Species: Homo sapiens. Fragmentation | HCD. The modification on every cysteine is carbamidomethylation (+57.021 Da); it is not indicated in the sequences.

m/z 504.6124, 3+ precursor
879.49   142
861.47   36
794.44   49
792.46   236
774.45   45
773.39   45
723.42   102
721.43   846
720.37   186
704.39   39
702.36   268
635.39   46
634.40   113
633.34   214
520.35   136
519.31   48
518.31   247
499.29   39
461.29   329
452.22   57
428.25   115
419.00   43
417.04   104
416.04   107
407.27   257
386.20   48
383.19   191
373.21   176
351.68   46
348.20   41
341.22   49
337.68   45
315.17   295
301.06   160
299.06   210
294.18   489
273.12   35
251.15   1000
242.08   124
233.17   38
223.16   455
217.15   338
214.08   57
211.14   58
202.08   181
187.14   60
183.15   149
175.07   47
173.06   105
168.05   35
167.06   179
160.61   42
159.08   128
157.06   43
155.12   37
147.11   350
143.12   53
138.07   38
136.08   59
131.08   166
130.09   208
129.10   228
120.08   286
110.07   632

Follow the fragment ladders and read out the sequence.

Precursor (3+) at m/z 504.6124: neutral mass 1510.815 Da.

y series, C-terminal residue first, counted from water plus a proton (19.018):
y1 147.11: +128.09 = K
y2 294.18: +147.07 = F
y3 407.27: +113.09 = L/I
y4 520.35: +113.08 = L/I
y6 721.43: +201.08 = a gap that fits N + S (order open)
y7 792.46: +71.03 = A
y8 879.49: +87.03 = S
MH+ exceeds the last y ion by 632.33, corresponding to a stretch of undetermined residues

From a start of one proton (1.007), the b ions read from the N-terminal end:
b2 251.15: +250.14 = a gap that fits H + L/I (order open)
b3 348.20: +97.05 = P
b4 461.29: +113.09 = L/I
b5 518.31: +57.02 = G
b6 633.34: +115.03 = D
b7 720.37: +87.03 = S

Reading, N- to C-terminus: {250.14}PLGDSA{201.08}LLFK (unresolved stretches are given as masses). Mass does not tell L from I, so L stands for either.

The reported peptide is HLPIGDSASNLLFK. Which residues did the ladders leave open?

250.14 Da is HL, whose residues add up to 250.143.
201.08 Da is SN, whose residues add up to 201.075.
Total: 1510.814 Da calculated, 1510.815 Da from the precursor.

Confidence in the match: 0.99
Peak annotations: y1 147.11 | y2 294.18 | y3 407.27 | y4 520.35 | y6 721.43 | y7 792.46 | y8 879.49 | b2 251.15 | b3 348.20 | b4 461.29 | b5 518.31 | b6 633.34 | b7 720.37 | y1-H2O 129.10 | y1-NH3 130.09 | y6-NH3 704.39 | y7-H2O 774.45 | b7-H2O 702.36 | b7-H2O^2 351.68 | b8-H2O 773.39 | a2 223.16 | internal SA-CO 131.08 | internal SA 159.08 | internal GD 173.06 | internal LP-CO 183.15 | internal SN 202.08 | internal LP 211.14 | internal ASN 273.12 | internal SNL 315.17 | internal NLL 341.22 | internal PIGD 383.19 | internal ASNL 386.20 | internal SNLL 428.25 | imm H 110.07 | imm F 120.08